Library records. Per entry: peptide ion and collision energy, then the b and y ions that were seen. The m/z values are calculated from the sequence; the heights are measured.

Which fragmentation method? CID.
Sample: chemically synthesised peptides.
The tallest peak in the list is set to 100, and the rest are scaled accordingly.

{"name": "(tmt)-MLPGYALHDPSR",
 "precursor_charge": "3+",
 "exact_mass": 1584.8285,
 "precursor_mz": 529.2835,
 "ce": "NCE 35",
 "msms": [[175.12, 6, "y1"], [306.15, 25, "y5++"], [359.20, 66, "y3"], [361.21, 3, "b1"], [362.69, 11, "y6++"], [398.21, 8, "y7++"], [474.29, 31, "b2"], [479.74, 7, "y8++"], [508.25, 13, "y9++"], [556.81, 15, "b8++"], [611.29, 41, "y5"], [613.32, 7, "y11++"], [614.32, 100, "b9++"], [628.37, 23, "b4"], [662.85, 4, "b10++"], [706.37, 9, "b11++"], [724.37, 9, "y6"], [791.43, 14, "b5"], [795.41, 4, "y7"], [862.47, 25, "b6"], [975.55, 19, "b7"]]}

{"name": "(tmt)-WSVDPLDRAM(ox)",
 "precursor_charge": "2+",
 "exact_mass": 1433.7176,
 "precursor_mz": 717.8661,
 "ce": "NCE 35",
 "msms": [[359.68, 7, "y6++"], [393.19, 29, "y3"], [416.25, 43, "b1"], [503.28, 43, "b2"], [599.82, 21, "b8++"], [602.35, 50, "b3"], [621.30, 14, "y5"], [635.34, 100, "b9++"], [833.38, 7, "y7"], [927.51, 7, "b6"], [1019.48, 21, "y9"], [1042.54, 50, "b7"]]}

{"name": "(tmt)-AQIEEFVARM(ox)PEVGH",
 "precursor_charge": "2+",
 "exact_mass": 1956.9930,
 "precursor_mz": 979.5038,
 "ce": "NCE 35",
 "msms": [[429.27, 1, "b2"], [538.26, 1, "y5"], [542.35, 1, "b3"], [671.39, 2, "b4"], [800.44, 2, "b5"], [823.92, 1, "b12++"], [841.40, 3, "y7"], [873.46, 3, "b13++"], [901.97, 5, "b14++"], [912.44, 5, "y8"], [947.50, 100, "b6"], [1046.57, 1, "b7"], [1117.61, 1, "b8"], [1273.71, 1, "b9"]]}